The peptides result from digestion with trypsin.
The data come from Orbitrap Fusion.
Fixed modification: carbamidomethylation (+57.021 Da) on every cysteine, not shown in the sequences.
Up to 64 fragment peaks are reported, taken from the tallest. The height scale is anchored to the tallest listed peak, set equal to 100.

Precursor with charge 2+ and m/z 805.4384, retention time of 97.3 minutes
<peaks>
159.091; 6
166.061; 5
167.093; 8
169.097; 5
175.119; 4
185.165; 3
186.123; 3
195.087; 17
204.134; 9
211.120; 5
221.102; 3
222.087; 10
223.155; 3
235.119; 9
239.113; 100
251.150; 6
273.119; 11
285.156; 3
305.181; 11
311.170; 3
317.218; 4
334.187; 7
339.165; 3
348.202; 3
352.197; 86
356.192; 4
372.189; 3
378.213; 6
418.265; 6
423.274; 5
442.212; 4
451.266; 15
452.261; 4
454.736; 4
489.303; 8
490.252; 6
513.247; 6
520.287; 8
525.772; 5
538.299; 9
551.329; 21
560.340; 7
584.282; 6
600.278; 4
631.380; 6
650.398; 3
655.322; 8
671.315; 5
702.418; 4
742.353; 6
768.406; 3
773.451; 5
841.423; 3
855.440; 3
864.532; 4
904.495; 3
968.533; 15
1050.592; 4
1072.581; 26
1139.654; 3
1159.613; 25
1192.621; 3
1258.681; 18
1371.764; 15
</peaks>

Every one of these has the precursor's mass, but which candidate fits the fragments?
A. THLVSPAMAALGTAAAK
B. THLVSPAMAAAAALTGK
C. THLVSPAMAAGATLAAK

Pick B, THLVSPAMAAAAALTGK. Counting the matched b and y ions gives 14 for A, 21 for B and 14 for C.

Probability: 0.99
Assignments: b2 (239.11) | b3 (352.20) | y12 (1072.58) | y13 (1159.61) | y14 (1258.68) | b4 (451.27) | y15 (1371.76) | y3 (305.18) | y2 (204.13) | b5 (538.30) | y5 (489.30) | b5-H2O (520.29) | y6 (560.34) | b3-H2O (334.19) | b10++ (490.25) | y7 (631.38) | int. HL (251.15) | y4 (418.27) | int. PAMAAA (513.25) | int. PA (169.10) | b11++ (525.77) | a4 (423.27) | a2 (211.12) | y9 (773.45) | int. PAMAA (442.21) | y8 (702.42) | b9++ (454.74) | b2-H2O (221.10) | int. AAAA (285.16) | b13 (1192.62) | y2-H2O (186.12) | y10 (904.50) | int. HL-CO (223.16)